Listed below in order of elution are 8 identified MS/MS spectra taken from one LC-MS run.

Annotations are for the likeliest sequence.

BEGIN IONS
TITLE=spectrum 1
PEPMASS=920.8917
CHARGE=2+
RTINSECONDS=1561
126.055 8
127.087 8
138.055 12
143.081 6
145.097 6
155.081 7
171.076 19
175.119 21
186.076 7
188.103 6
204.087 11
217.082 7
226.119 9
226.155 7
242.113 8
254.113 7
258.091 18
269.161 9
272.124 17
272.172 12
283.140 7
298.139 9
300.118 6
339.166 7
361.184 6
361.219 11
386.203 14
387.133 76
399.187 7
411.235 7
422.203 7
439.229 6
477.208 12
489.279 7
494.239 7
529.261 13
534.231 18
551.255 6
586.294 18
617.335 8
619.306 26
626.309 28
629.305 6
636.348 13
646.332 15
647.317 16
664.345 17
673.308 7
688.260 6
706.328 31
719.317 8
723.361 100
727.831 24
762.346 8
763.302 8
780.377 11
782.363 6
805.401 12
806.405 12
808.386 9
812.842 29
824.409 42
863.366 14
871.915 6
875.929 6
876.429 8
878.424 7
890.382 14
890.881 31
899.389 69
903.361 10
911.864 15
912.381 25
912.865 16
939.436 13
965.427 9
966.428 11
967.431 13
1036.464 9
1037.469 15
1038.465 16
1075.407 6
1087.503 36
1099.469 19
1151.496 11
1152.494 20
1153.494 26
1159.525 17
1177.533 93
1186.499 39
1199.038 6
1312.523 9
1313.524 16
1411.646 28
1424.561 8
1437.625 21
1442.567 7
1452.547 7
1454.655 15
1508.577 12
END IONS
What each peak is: {"175.119": "y1 +R", "272.172": "y2 +P", "529.261": "y4 +PC[Carbamidomethyl]", "626.309": "y5 +P", "723.361": "y6 +P", "824.409": "y7 +T", "939.436": "y8 +D", "1099.469": "y9 +C[Carbamidomethyl]", "1186.499": "y10 +S", "1454.655": "y12 +PK[Carbamyl]", "727.831": "y12(2+)", "258.091": "b2 +C[Carbamidomethyl]P", "387.133": "b3 +E", "1312.523": "b11", "706.328": "y6-NH3", "806.405": "y7-H2O", "1437.625": "y12-NH3", "719.317": "y12-NH3(2+)", "912.381": "precursor-NH3(2+)"}
Assignment: C[Carbamidomethyl]PEPK[Carbamyl]SC[Carbamidomethyl]DTPPPC[Carbamidomethyl]PR
Certainty: probable
Intensity explained: 33%

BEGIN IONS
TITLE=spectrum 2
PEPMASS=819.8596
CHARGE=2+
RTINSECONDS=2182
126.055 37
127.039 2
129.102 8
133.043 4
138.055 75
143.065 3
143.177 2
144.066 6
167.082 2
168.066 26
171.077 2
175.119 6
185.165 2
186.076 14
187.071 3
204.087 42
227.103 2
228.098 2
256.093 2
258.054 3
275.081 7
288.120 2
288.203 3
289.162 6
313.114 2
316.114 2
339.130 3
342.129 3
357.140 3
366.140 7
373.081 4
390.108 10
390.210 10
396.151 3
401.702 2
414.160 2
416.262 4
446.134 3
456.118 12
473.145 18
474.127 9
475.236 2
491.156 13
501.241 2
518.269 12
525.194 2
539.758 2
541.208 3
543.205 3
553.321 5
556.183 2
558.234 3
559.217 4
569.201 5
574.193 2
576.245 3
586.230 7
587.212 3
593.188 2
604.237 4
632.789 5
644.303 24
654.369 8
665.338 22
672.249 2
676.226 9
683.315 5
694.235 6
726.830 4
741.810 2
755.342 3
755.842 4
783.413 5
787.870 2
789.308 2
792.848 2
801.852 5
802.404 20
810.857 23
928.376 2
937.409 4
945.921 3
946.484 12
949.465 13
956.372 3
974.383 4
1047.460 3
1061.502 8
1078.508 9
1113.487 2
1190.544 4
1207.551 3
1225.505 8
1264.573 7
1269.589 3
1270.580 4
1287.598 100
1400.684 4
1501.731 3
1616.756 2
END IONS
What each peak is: {"175.119": "y1 +R", "289.162": "y3 +GG", "390.210": "y4 +T", "518.269": "y5 +Q", "665.338": "y6 +F", "802.404": "y7 +H", "401.702": "y7(2+)", "949.465": "y8 +F", "475.236": "y8(2+)", "1078.508": "y9 +E", "539.758": "y9(2+)", "1207.551": "y10 +E", "1264.573": "y11 +G", "632.789": "y11(2+)", "683.315": "y12(2+) +T", "726.830": "y13(2+) +S", "755.342": "y14(2+) +G", "187.071": "b2 +Q[Deamidated]G", "974.383": "b9", "501.241": "y5-NH3", "256.093": "b3-H2O", "357.140": "b4-H2O", "414.160": "b5-H2O", "543.205": "b6-H2O", "672.249": "b7-H2O", "956.372": "b9-H2O", "810.857": "precursor-H2O(2+)", "288.120": "internal-TGE", "316.114": "internal-GEE", "755.842": "y14(2+) 13C"}
Assignment: Q[Deamidated]GSTGEEFHFQTGGR
Certainty: secure
Intensity explained: 23%

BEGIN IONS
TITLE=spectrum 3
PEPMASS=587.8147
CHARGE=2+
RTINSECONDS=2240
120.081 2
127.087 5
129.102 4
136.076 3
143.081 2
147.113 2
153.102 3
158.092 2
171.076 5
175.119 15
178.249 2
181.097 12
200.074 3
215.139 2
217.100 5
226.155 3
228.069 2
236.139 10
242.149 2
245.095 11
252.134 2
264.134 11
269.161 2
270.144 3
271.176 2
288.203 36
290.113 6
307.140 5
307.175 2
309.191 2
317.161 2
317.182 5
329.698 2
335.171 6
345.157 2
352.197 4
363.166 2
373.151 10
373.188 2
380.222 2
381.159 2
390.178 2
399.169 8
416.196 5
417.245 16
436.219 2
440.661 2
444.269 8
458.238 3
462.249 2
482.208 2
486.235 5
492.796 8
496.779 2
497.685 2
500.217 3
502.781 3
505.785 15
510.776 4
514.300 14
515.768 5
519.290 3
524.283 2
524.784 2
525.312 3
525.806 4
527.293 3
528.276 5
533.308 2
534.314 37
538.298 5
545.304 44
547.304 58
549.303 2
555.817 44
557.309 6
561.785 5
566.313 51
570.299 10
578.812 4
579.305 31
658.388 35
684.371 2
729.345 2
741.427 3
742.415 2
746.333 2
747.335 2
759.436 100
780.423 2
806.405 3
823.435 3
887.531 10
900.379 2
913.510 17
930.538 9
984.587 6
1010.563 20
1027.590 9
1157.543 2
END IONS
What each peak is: {"175.119": "y1 +R", "288.203": "y2 +L", "417.245": "y3 +E", "545.304": "y4 +Q", "658.388": "y5 +L", "329.698": "y5(2+)", "759.436": "y6 +T", "380.222": "y6(2+)", "930.538": "y7 +K[Carbamyl]", "1027.590": "y8 +P", "514.300": "y8(2+)", "245.095": "b2 +M[Oxidation]P", "416.196": "b3 +K[Carbamyl]", "158.092": "y1-NH3", "271.176": "y2-NH3", "527.293": "y4-H2O", "528.276": "y4-NH3", "741.427": "y6-H2O", "742.415": "y6-NH3", "913.510": "y7-NH3", "1010.563": "y8-NH3", "505.785": "y8-NH3(2+)", "181.097": "b2-CH4SO", "352.197": "b3-CH4SO", "399.169": "b3-NH3", "500.217": "b4-NH3", "823.435": "b7-CH4SO", "217.100": "a2", "555.817": "precursor-CH4SO(2+)", "578.812": "precursor-H2O(2+)", "579.305": "precursor-NH3(2+)", "215.139": "internal-TL", "242.149": "internal-LQ", "269.161": "internal-PK[Carbamyl]"}
Assignment: M[Oxidation]PK[Carbamyl]TLQELR
Certainty: probable
Intensity explained: 56%

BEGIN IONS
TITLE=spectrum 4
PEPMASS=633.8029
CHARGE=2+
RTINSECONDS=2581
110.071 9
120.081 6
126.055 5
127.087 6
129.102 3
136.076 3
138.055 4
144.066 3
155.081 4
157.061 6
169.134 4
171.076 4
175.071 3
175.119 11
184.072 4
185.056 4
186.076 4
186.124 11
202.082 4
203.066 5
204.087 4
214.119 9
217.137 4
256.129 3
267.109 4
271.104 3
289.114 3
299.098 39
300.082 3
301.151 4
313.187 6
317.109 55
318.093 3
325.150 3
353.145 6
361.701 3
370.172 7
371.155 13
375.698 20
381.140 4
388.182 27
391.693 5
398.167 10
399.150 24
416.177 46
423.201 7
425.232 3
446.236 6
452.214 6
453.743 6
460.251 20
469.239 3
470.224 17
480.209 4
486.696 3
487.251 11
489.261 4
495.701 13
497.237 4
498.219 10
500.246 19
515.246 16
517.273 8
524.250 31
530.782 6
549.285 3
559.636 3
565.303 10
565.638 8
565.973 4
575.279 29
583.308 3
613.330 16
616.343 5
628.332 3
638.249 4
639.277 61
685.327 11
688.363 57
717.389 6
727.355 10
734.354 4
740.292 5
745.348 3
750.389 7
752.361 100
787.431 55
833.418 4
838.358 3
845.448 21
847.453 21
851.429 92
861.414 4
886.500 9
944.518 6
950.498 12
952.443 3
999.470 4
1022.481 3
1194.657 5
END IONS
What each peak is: {"175.119": "y1 +R", "423.201": "y3 +TM[Oxidation]", "524.250": "y4 +T", "639.277": "y5 +D", "752.361": "y6 +L", "851.429": "y7 +V", "950.498": "y8 +V", "203.066": "b2 +DS", "317.109": "b3 +N", "416.177": "b4 +V", "515.246": "b5 +V", "628.332": "b6 +L", "460.251": "y4-CH4SO", "575.279": "y5-CH4SO", "688.363": "y6-CH4SO", "734.354": "y6-H2O", "787.431": "y7-CH4SO", "833.418": "y7-H2O", "886.500": "y8-CH4SO", "185.056": "b2-H2O", "299.098": "b3-H2O", "300.082": "b3-NH3", "398.167": "b4-H2O", "399.150": "b4-NH3", "497.237": "b5-H2O", "498.219": "b5-NH3", "175.071": "a2", "289.114": "a3", "388.182": "a4", "487.251": "a5", "184.072": "internal-SN-H2O", "186.124": "internal-NV-CO", "202.082": "internal-SN", "214.119": "internal-NV", "301.151": "internal-SNV", "313.187": "internal-NVV"}
Assignment: DSNVVLDTTM[Oxidation]R
Certainty: secure
Intensity explained: 66%

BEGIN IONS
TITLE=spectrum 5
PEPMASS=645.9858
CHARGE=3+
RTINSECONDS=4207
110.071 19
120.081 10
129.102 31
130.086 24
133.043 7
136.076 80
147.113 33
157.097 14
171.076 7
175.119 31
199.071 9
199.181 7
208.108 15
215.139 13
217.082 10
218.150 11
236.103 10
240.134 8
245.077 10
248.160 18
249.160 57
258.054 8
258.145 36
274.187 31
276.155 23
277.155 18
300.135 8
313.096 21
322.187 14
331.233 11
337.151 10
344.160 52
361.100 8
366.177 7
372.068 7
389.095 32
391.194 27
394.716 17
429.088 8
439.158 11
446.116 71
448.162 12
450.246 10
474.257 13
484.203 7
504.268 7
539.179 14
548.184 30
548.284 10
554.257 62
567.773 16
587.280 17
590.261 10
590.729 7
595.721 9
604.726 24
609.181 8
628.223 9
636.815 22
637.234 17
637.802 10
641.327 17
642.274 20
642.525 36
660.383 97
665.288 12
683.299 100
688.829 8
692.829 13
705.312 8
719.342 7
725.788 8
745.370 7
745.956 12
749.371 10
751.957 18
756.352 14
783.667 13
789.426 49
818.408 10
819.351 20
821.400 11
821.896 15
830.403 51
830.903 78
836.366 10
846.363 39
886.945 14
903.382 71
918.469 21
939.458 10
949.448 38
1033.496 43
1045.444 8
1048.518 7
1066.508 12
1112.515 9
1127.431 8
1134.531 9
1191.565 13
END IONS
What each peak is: {"147.113": "y1 +K", "276.155": "y2 +E", "504.268": "y4 +ID", "641.327": "y5 +H", "756.352": "y6 +D", "1112.515": "y9 +N[Deamidated]QI", "830.403": "y13(2+)", "886.945": "y14(2+) +L", "277.155": "b2 +YL", "939.458": "b7", "830.903": "b13(2+)", "129.102": "y1-H2O", "130.086": "y1-NH3", "258.145": "y2-H2O", "821.400": "y13-H2O(2+)", "821.896": "b13-H2O(2+)", "249.160": "a2", "366.177": "internal-IDH", "548.284": "internal-YLRN[Deamidated]", "110.071": "immonium H", "136.076": "immonium Y"}
Assignment: YLYLRN[Deamidated]N[Deamidated]QIDHIDEK
Certainty: probable
Intensity explained: 27%

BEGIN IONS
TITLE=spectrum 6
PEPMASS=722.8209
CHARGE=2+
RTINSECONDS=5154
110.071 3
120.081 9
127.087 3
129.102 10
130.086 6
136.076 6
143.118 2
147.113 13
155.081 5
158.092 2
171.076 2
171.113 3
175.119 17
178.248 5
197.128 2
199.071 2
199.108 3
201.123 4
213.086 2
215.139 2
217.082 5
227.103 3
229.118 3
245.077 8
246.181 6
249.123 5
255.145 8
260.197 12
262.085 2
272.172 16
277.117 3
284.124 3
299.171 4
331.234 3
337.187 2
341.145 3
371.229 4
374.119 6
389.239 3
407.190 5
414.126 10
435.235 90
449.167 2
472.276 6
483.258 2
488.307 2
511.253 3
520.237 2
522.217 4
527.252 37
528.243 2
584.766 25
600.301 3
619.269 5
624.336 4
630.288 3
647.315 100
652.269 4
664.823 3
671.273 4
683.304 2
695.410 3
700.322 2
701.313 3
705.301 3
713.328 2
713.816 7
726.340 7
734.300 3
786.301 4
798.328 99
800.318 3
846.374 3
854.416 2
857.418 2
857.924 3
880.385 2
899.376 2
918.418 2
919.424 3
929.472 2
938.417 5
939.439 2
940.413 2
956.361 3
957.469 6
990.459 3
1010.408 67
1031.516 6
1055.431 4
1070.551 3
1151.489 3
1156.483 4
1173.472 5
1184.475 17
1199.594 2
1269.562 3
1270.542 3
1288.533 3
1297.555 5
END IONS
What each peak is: {"175.119": "y1 +R", "272.172": "y2 +P", "435.235": "y3 +Y", "647.315": "y5 +PD", "1031.516": "y9", "584.766": "y10(2+) +D[Cation:Na]", "1297.555": "y11 +E", "277.117": "b2 +FE", "414.126": "b3 +D[Cation:Na]", "683.304": "b6 +GVL", "798.328": "b7 +D", "1010.408": "b9 +PD", "1173.472": "b10 +Y", "158.092": "y1-NH3", "255.145": "y2-NH3", "630.288": "y5-NH3", "857.418": "y7-H2O", "957.469": "y8-NH3", "1151.489": "y10-NH3", "249.123": "a2", "713.816": "precursor-H2O(2+)", "201.123": "internal-LD-CO", "213.086": "internal-DP", "229.118": "internal-LD", "407.190": "internal-D[Cation:Na]GVL", "120.081": "immonium F", "136.076": "immonium Y"}
Assignment: FEDGVLDPDYPR + a sodium ion in place of a proton (+21.982 Da) (site open)
Certainty: probable

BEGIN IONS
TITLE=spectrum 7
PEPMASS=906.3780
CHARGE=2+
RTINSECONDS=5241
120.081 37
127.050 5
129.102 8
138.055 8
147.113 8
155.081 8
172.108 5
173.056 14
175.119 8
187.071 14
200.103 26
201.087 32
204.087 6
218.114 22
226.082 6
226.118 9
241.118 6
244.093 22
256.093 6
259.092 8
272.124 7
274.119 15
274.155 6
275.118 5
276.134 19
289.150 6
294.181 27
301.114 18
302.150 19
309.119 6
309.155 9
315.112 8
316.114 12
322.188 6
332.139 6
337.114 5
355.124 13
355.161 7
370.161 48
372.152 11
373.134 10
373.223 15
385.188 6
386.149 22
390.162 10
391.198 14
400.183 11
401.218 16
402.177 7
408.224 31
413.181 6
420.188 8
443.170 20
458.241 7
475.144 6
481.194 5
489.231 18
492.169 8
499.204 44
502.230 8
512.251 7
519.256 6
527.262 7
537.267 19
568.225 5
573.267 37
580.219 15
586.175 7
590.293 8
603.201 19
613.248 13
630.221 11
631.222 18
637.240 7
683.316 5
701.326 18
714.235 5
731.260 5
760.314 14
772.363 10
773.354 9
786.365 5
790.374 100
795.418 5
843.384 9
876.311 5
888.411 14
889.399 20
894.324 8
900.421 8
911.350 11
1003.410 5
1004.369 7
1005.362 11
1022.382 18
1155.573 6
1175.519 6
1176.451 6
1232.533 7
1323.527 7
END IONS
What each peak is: {"218.114": "y2 +QA", "390.162": "y4 +GD", "489.231": "y5 +V", "790.374": "y8 +PGF", "1175.519": "y11 +PC[Carbamidomethyl]Q", "1232.533": "y12 +G", "420.188": "b4", "580.219": "b5 +C[Carbamidomethyl]", "637.240": "b6 +G", "894.324": "b8 +PC[Carbamidomethyl]", "1022.382": "b9 +Q", "1176.451": "b11 +PG", "1323.527": "b12 +F", "200.103": "y2-H2O", "201.087": "y2-NH3", "316.114": "y3-NH3", "372.152": "y4-H2O", "373.134": "y4-NH3", "772.363": "y8-H2O", "773.354": "y8-NH3", "900.421": "y9-H2O", "127.050": "b2-H2O", "274.119": "b3-H2O", "402.177": "b4-H2O", "876.311": "b8-H2O", "1004.369": "b9-H2O", "1005.362": "b9-NH3", "272.124": "internal-VGD", "301.114": "internal-GDQ", "302.150": "internal-PGF", "315.112": "internal-C[Carbamidomethyl]GP", "386.149": "internal-PC[Carbamidomethyl]Q", "400.183": "internal-VGDQ", "401.218": "internal-PGFV", "443.170": "internal-QC[Carbamidomethyl]GP", "458.241": "internal-PGFVG", "475.144": "internal-C[Carbamidomethyl]GPC[Carbamidomethyl]", "573.267": "internal-PGFVGD", "120.081": "immonium F"}
Assignment: GSFQC[Carbamidomethyl]GPC[Carbamidomethyl]QPGFVGDQA
Certainty: secure
Intensity explained: 47%

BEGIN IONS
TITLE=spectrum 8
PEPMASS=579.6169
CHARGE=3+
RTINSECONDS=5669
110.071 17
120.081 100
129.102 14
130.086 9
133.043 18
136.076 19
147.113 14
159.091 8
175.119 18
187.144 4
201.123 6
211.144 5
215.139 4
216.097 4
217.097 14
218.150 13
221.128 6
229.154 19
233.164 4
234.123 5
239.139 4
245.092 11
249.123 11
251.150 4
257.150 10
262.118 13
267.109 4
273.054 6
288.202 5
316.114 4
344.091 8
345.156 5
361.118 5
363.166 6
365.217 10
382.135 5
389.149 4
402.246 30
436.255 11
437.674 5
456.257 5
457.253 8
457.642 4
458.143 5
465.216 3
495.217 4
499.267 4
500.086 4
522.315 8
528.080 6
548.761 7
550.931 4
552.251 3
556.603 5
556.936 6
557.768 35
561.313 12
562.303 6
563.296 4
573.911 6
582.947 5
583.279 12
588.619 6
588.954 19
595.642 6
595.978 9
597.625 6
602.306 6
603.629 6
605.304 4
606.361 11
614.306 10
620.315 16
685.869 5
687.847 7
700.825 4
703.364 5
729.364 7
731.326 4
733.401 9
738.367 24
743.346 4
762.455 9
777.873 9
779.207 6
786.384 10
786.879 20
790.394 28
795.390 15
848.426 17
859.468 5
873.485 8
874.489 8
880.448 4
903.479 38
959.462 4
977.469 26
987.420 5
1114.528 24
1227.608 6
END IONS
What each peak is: {"175.119": "y1 +R", "288.202": "y2 +I", "402.246": "y3 +N", "620.315": "y4 +W[Dioxidation]", "733.401": "y5 +I", "848.426": "y6 +D", "977.469": "y7 +E", "1114.528": "y8 +H", "557.768": "y8(2+)", "1227.608": "y9 +I", "614.306": "y9(2+)", "687.847": "y10(2+) +F", "738.367": "y11(2+) +T", "795.390": "y12(2+) +N", "262.118": "b2 +FN", "363.166": "b3 +T", "602.306": "y4-H2O", "959.462": "y7-H2O", "548.761": "y8-H2O(2+)", "729.364": "y11-H2O(2+)", "786.384": "y12-H2O(2+)", "786.879": "y12-NH3(2+)", "245.092": "b2-NH3", "345.156": "b3-H2O", "605.304": "b5-H2O", "743.346": "b6-NH3", "987.420": "b8-NH3", "234.123": "a2", "216.097": "internal-NT", "221.128": "internal-TF-CO", "249.123": "internal-TF", "251.150": "internal-IH", "267.109": "internal-HE", "382.135": "internal-HED", "495.217": "internal-IHED", "499.267": "internal-TFIH", "110.071": "immonium H", "120.081": "immonium F", "159.091": "immonium W"}
Assignment: FNTFIHEDIW[Dioxidation]NIR
Certainty: probable
Intensity explained: 50%

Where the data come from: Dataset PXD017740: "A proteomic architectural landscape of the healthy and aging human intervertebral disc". The sample derives from Homo sapiens. Spatial proteomics of human lumbar intervertebral discs from a young and an aged cadaver, sampling 11 locations (outer and inner annulus fibrosus, nucleus pulposus and transition zone) across three disc levels to build a reference proteome and describe age-related changes. Experimental condition: material: intervertebral disc; extract: 4M guanidine hydrochloride extract, tryptic peptides; fraction: high pH reversed-phase fraction 2. Protease used: trypsin. Run on Orbitrap Fusion Lumos, fragmented with HCD.